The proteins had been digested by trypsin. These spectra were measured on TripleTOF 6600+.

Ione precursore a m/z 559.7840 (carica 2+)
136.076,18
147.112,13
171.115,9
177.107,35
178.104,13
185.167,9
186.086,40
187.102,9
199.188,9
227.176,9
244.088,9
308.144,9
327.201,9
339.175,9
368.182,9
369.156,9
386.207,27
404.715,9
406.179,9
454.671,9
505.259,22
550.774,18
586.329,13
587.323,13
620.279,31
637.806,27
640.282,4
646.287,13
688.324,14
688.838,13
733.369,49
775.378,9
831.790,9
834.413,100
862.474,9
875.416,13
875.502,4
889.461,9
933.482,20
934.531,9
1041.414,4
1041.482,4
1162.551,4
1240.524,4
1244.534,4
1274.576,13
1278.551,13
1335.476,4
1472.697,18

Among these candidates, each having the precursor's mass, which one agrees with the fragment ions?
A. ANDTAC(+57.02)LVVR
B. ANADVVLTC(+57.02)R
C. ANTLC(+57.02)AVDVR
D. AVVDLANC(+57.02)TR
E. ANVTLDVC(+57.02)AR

Answer: E
Tally of matched b and y ions: 2 for A, 2 for B, 2 for C, 1 for D and 8 for E.

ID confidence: high, 99%
Assignments: y(3) +C(+57.02)AR (406.179); y(4) +V (505.259); y(5) +D (620.279); y(6) +L (733.369); y(7) +T (834.413); y(8) +V (933.482); b(2) +AN (186.086); b(4) +VT (386.207); prec-H2O 2+ (550.774)